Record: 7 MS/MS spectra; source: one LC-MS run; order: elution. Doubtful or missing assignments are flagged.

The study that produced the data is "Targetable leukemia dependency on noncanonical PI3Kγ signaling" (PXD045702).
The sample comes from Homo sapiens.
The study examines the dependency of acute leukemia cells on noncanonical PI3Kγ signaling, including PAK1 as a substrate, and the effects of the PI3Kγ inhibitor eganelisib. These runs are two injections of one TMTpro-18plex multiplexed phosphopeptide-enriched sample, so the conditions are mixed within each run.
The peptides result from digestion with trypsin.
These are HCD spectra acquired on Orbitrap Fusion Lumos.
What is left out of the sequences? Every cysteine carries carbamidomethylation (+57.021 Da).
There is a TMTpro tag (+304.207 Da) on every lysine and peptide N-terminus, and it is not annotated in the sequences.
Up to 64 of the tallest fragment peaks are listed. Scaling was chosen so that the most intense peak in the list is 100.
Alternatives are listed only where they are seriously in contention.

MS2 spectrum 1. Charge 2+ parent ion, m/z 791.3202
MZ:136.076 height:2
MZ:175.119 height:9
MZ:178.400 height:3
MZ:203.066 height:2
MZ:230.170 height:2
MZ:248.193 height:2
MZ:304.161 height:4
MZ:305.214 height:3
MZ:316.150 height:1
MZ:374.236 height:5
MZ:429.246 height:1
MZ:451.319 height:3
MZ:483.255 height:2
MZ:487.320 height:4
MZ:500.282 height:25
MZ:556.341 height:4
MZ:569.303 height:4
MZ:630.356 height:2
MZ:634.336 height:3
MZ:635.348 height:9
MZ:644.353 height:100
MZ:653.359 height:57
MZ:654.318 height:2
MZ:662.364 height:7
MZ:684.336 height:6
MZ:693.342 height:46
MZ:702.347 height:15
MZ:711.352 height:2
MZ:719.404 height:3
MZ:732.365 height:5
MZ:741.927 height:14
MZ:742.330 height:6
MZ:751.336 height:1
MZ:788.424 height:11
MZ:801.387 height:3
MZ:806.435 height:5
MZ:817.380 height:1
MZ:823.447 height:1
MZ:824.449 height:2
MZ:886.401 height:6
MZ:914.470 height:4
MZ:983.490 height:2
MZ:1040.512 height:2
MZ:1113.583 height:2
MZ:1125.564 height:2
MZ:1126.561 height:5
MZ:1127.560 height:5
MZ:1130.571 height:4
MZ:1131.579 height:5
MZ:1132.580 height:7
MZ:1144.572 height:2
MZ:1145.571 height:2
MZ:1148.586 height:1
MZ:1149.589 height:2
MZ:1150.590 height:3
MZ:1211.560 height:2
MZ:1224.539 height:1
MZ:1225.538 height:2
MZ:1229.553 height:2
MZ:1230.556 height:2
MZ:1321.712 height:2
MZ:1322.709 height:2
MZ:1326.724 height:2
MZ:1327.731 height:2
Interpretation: S(ph)LS(ph)YS(ph)PVER - very likely, 90%
Formula: C53[13C]7H100N13[15N]2O28P3
Error: +0.5 ppm
Taxon: Homo sapiens
Neutral mass: 1580.626 Da
Fragment assignments:
* 136.076 = imm Y
* 175.119 = y1
* 304.161 = y2
* 305.214 = cleaved tag
* 483.255 = y4-NH3
* 487.320 = b2-H3PO4
* 500.282 = y4
* 569.303 = y5-H3PO4
* 654.318 = b3-H3PO4
* 732.365 = y6-H3PO4
* 742.330 = precursor-H3PO4 2+
* 817.380 = b4-H3PO4

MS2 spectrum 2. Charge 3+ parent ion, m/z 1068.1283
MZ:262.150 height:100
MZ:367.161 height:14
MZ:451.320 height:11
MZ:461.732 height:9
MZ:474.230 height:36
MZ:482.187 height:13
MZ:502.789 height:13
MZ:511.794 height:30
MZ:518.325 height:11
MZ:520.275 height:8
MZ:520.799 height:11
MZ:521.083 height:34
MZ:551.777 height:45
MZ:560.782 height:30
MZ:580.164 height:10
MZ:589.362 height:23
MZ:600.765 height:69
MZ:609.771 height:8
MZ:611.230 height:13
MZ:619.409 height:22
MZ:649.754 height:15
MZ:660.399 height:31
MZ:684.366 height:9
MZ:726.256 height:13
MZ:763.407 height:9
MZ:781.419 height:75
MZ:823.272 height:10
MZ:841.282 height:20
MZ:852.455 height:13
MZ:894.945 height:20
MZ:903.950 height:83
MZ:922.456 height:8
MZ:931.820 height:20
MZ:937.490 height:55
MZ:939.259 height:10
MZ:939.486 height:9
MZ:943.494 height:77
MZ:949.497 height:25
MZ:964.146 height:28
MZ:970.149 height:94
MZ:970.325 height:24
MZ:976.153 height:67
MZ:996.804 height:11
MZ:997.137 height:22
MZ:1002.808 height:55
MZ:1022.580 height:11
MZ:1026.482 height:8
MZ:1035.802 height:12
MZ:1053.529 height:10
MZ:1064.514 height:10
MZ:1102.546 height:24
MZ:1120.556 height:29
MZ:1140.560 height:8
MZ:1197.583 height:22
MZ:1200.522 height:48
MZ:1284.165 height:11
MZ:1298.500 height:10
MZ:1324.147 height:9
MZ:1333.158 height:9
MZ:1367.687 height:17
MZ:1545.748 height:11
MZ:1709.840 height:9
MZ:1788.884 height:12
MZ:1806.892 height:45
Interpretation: S(ph)RS(ph)RS(ph)PT(ph)PPSSAGLGSNSAPPIPDSR - very likely, 85% / other - long shot, 15%
Formula: C114[13C]7H205N37[15N]2O54P4
Error: +0.3 ppm
Taxon: Homo sapiens
Neutral mass: 3201.363 Da
Fragment assignments:
* 262.150 = y2
* 461.732 = y9-NH3 2+
* 474.230 = y4
* 520.275 = int(PPIPD)
* 649.754 = b7-H3PO4 2+
* 684.366 = y6
* 763.407 = y7-H2O
* 781.419 = y7
* 852.455 = y8
* 894.945 = y19-H2O 2+
* 903.950 = y19 2+
* 922.456 = y9-NH3
* 939.486 = y9
* 1053.529 = y10
* 1140.560 = y11
* 1197.583 = y12
* 1298.500 = b7-H3PO4
* 1367.687 = y14
* 1709.840 = y18
* 1788.884 = y19-H2O
* 1806.892 = y19

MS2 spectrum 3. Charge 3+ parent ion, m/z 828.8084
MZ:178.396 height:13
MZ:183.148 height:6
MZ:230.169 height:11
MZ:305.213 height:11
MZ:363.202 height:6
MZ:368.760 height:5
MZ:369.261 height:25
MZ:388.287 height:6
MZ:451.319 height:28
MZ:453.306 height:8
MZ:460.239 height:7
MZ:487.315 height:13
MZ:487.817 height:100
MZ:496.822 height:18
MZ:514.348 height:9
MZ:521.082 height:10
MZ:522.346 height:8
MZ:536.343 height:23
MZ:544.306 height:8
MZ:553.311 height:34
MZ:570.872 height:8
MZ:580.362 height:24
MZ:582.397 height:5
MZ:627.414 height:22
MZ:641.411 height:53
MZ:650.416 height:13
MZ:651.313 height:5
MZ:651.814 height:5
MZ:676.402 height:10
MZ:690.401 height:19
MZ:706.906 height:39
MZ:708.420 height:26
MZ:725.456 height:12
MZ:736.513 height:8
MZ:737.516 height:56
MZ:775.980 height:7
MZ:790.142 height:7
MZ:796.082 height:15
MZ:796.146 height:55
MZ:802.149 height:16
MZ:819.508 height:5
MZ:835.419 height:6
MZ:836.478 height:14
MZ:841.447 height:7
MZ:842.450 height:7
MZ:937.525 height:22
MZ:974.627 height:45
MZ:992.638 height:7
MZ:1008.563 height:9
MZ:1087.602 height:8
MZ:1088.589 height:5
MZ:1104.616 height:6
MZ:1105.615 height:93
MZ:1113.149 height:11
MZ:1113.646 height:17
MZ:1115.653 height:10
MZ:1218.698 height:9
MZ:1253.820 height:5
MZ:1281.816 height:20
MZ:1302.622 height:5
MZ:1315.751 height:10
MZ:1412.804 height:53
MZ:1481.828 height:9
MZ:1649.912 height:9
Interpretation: KPAS(ph)PPLPATQQEK - near certain, 99%
Formula: C90[13C]21H186N21[15N]6O33P
Error: +2.5 ppm
Taxon: Homo sapiens
Neutral mass: 2483.403 Da
Fragment assignments:
* 305.213 = cleaved tag
* 369.261 = b1 2+
* 451.319 = y1
* 453.306 = b3 2+
* 487.817 = b4-H3PO4 2+
* 536.343 = b5-H3PO4 2+
* 544.306 = y7-H2O 2+
* 553.311 = y7 2+
* 580.362 = y2
* 641.411 = b7-H3PO4 2+
* 690.401 = b7 2+
* 706.906 = y10 2+
* 708.420 = y3
* 725.456 = b9-H3PO4 2+
* 737.516 = b1
* 775.980 = b10-H3PO4 2+
* 796.146 = precursor-H3PO4 3+
* 836.478 = y4
* 937.525 = y5
* 974.627 = b4-H3PO4
* 1008.563 = y6
* 1087.602 = y7-H2O
* 1088.589 = y7-NH3
* 1105.615 = y7
* 1218.698 = y8
* 1281.816 = b7-H3PO4
* 1315.751 = y9
* 1412.804 = y10
* 1481.828 = y11-H3PO4
* 1649.912 = y13-H3PO4

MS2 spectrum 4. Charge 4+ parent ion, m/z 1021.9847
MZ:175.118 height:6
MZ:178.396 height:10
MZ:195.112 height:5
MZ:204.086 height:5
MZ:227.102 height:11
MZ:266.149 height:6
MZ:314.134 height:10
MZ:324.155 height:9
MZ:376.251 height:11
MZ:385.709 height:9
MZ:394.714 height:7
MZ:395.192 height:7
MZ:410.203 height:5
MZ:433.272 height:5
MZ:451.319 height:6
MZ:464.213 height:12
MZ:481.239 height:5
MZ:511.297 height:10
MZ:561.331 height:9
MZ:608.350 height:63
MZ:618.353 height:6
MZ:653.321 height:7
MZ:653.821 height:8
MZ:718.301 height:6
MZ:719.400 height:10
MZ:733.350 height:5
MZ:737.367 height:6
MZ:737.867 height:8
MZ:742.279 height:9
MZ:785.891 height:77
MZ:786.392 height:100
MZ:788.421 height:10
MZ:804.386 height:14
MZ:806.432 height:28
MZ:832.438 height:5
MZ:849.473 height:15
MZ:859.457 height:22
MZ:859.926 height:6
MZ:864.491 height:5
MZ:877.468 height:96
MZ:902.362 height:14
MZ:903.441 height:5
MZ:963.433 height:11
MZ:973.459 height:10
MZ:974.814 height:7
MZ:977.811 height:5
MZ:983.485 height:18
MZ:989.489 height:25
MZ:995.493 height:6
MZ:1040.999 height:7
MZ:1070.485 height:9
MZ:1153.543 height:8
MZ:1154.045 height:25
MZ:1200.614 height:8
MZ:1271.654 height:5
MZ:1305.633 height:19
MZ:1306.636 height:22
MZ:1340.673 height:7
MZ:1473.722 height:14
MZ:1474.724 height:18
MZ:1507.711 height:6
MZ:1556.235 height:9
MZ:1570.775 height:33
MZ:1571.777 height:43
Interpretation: AGQGTSAPPEAS(ph)PTAAPESSTSFPPAPTSGMSHPPPAAR selected as M+1 - likely, 75% / other - long shot, 25%
Neutral mass: 4083.910 Da (M+1 peak)
Fragment assignments:
* 175.118 = y1
* 195.112 = int(PP)
* 227.102 = int(PE)
* 266.149 = int(APP)
* 314.134 = int(PES)
* 324.155 = int(PPE)
* 376.251 = b1
* 395.192 = int(APPE)
* 433.272 = b2
* 511.297 = y5
* 561.331 = b3
* 608.350 = y6
* 618.353 = b4
* 653.321 = y13 2+
* 653.821 = y13 2+ iso1
* 719.400 = b5
* 737.367 = y15 2+
* 737.867 = y15 2+ iso1
* 785.891 = y16 2+
* 786.392 = y16 2+ iso1
* 788.421 = b6-H2O
* 806.432 = b6
* 832.438 = y8
* 849.473 = a7
* 859.457 = b7-H2O
* 877.468 = b7
* 1153.543 = y23 2+
* 1154.045 = y23 2+ iso1
* 1200.614 = b10
* 1271.654 = b11
* 1305.633 = y13
* 1306.636 = y13 iso1
* 1340.673 = b12-H3PO4
* 1473.722 = y15
* 1474.724 = y15 iso1
* 1570.775 = y16
* 1571.777 = y16 iso1

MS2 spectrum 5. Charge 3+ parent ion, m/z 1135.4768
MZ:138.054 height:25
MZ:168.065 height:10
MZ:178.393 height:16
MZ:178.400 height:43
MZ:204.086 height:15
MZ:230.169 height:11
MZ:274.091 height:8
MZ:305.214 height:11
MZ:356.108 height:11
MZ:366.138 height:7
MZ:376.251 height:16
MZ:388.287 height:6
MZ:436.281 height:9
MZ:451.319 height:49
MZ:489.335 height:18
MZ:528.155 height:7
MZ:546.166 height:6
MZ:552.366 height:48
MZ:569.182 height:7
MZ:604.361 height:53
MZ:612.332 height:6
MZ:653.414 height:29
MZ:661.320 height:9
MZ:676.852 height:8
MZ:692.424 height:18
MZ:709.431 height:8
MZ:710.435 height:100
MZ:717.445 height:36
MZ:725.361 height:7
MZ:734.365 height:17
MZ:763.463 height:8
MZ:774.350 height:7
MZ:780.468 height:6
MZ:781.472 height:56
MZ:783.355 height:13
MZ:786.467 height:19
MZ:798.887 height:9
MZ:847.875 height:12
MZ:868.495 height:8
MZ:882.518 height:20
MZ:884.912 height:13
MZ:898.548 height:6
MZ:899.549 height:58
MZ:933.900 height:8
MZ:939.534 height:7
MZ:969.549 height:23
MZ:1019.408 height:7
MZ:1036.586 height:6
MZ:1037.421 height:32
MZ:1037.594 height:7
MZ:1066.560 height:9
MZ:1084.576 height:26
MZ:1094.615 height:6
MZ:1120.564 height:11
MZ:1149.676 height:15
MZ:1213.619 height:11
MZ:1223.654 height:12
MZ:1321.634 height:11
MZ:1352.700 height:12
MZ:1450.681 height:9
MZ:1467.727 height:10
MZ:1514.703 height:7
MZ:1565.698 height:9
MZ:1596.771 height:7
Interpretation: ALDIS(ph)LS(ph)S(ph)GEEDEGDEEDSTAGTTK - very likely, 95%
Formula: C117[13C]14H215N28[15N]4O66P3
Error: +2.1 ppm
Taxon: Homo sapiens
Neutral mass: 3403.409 Da
Fragment assignments:
* 305.214 = cleaved tag
* 376.251 = b1
* 451.319 = y1
* 489.335 = b2
* 552.366 = y2
* 604.361 = b3
* 653.414 = y3
* 692.424 = y4-H2O
* 710.435 = y4
* 717.445 = b4
* 763.463 = y5-H2O
* 781.472 = y5
* 786.467 = b5-H3PO4
* 882.518 = y6
* 899.549 = b6-H3PO4
* 969.549 = y7
* 1084.576 = y8
* 1213.619 = y9
* 1514.703 = y12

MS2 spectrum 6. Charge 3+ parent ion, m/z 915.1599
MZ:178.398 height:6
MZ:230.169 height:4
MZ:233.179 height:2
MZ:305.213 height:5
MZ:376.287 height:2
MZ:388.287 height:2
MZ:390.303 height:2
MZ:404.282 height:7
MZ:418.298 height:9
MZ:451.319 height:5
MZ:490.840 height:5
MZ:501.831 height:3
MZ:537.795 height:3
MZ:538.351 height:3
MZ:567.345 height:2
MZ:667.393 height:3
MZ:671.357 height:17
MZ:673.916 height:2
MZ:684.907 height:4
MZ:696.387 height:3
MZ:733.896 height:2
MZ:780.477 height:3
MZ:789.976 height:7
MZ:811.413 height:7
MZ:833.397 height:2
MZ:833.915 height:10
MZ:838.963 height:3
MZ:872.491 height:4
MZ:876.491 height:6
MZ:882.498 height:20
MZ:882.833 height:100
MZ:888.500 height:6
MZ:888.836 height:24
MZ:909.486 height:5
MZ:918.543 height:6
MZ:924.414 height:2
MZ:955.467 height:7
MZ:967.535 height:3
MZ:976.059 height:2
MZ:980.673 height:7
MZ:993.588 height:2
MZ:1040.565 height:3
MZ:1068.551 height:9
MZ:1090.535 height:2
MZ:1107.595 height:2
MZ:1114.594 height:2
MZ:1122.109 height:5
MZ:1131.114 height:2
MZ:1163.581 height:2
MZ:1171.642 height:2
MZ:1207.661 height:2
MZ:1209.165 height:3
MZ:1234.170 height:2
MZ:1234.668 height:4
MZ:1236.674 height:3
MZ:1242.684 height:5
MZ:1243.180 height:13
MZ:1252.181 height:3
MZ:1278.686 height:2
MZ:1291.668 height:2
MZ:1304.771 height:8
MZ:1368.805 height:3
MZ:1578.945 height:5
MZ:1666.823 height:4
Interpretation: LPNN(deam)S(ph)SRPSTPTINVLESK - toss-up, 45% / LPN(deam)NS(ph)SRPSTPTINVLESK - long shot, 35% / other - long shot, 20%
Neutral mass: 2742.458 Da
Fragment assignments under the best match:
* 305.213 = cleaved tag
* 390.303 = a1
* 418.298 = b1
* 451.319 = y1
* 538.351 = y2
* 667.393 = y3
* 671.357 = b10-H3PO4 2+
* 780.477 = y4
* 882.498 = precursor-H3PO4 3+
* 909.486 = precursor-NH3 3+
* 993.588 = y6
* 1114.594 = y18-H3PO4 2+
* 1163.581 = y18 2+
* 1304.771 = y9

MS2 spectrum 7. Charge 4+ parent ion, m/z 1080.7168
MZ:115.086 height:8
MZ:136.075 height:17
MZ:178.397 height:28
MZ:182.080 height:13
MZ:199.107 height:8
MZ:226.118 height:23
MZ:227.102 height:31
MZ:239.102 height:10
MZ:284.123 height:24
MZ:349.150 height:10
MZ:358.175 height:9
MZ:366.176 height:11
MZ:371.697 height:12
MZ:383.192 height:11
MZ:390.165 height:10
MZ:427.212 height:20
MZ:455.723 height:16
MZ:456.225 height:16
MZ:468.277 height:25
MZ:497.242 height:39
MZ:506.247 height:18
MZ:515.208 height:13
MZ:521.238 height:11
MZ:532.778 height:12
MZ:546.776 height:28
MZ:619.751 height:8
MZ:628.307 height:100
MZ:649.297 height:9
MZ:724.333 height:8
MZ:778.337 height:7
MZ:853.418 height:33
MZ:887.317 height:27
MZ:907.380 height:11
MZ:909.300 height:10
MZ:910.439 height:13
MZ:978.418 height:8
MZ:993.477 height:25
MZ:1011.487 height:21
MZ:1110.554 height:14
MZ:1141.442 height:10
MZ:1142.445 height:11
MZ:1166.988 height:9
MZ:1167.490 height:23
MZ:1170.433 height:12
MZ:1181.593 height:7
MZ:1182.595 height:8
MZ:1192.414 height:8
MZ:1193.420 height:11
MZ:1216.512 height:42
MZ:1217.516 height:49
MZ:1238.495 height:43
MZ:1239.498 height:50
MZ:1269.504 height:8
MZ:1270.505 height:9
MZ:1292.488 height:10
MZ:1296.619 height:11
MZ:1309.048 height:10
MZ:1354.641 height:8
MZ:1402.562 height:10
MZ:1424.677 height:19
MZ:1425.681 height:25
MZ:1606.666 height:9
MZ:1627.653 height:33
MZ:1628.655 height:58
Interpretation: YCPQGTVADGAPSGTGDCPDPGEVPEYPPYYQEEAGY + a sodium ion in place of a proton (+21.982 Da) (site open) - toss-up, 40% / other - toss-up, 60%
Neutral mass: 4318.838 Da
Fragment assignments:
* 136.075 = imm Y
* 182.080 = y1
* 226.118 = int(GAP)
* 239.102 = y2
* 284.123 = int(PGE)
* 358.175 = int(YPP)
* 383.192 = int(PGEV)
* 390.165 = int(PEY)
* 468.277 = b1
* 515.208 = int(PSGTGD)
* 521.238 = int(YPPY)
* 628.307 = b2
* 649.297 = int(PPYYQ)
* 853.418 = b4
* 910.439 = b5
* 993.477 = b6-H2O
* 1011.487 = b6
* 1110.554 = b7
* 1141.442 = y9
* 1142.445 = y9 iso1
* 1181.593 = b8
* 1182.595 = b8 iso1
* 1238.495 = y10
* 1239.498 = y10 iso1
* 1296.619 = b9
* 1424.677 = b11
* 1425.681 = b11 iso1
* 1627.653 = y13
* 1628.655 = y13 iso1